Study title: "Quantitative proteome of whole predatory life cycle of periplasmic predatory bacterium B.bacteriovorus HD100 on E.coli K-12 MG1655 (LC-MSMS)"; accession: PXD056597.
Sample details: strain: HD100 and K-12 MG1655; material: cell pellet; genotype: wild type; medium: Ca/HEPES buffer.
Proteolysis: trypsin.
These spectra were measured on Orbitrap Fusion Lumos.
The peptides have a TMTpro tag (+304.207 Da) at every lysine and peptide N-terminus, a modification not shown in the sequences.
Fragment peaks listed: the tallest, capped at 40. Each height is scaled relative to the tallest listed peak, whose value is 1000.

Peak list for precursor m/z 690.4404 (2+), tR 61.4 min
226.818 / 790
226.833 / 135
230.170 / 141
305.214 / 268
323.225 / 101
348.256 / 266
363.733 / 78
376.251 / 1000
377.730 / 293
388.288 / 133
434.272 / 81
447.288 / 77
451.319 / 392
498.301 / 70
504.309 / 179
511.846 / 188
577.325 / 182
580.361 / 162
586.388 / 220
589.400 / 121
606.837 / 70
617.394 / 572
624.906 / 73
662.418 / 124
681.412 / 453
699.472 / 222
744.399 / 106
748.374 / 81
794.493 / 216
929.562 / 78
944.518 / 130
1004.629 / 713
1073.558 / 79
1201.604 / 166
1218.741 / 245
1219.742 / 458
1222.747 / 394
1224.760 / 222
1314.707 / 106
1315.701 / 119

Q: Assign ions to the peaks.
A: tag ion at 305.214, a1 at 348.256, b1 at 376.251, y1 at 451.319, y2 at 580.361, b3 at 586.388, y3 at 681.412, b4 at 699.472, y4 at 794.493, b6 at 929.562, y6 at 1004.629

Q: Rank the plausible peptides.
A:
1. APLITEK: 99%
Further peaks fit a co-eluting peptide: AAGLHLQESIAEQGALR, 3+, precursor 690.05. Ions: b2 at 447.288, b3 at 504.309, b4 at 617.394, y7 at 744.399, y9 at 944.518, y10 at 1073.558, y12 at 1314.707